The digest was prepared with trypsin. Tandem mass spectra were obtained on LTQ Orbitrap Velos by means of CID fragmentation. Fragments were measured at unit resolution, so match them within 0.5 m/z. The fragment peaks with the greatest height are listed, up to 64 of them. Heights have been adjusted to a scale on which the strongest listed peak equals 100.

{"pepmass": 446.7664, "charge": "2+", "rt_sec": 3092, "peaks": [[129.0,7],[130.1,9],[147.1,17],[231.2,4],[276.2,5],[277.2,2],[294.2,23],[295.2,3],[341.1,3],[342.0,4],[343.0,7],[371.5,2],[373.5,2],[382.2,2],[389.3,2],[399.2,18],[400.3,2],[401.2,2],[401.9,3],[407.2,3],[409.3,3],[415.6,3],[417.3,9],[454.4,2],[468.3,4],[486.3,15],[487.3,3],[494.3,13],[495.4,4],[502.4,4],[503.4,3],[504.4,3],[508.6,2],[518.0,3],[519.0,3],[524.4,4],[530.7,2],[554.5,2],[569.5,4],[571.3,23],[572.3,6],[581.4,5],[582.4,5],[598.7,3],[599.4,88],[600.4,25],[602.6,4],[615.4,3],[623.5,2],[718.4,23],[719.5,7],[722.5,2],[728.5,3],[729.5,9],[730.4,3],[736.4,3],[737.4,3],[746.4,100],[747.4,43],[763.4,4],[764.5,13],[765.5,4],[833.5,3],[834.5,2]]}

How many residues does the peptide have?
A total of 7 residues.

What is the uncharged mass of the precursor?
Mass (neutral) 891.518 Da, computed as (m/z − 1.00728) × 2.

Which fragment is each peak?
147.1,y1
294.2,y2
407.2,y3
494.3,y4
736.4,y6
399.2,b3
486.3,b4
599.4,b5
746.4,b6
130.1,y1-NH3
276.2,y2-H2O
389.3,y3-H2O
382.2,b3-NH3
468.3,b4-H2O
581.4,b5-H2O
582.4,b5-NH3
728.5,b6-H2O
729.5,b6-NH3
571.3,a5
718.4,y6-H2O or a6
400.3,b3 isotope
487.3,b4 isotope
495.4,y4 isotope
600.4,b5 isotope
730.4,b6-NH3 isotope
747.4,b6 isotope

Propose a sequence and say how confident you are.
RLESLFK
How sure: confident, 99%

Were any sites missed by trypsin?
1 (after R1).

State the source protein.
Membrane protein P80 (mhp363, Q600U1, Mesomycoplasma hyopneumoniae), residues 692 to 698.

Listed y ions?
y1, y2, y3, y4 and y6.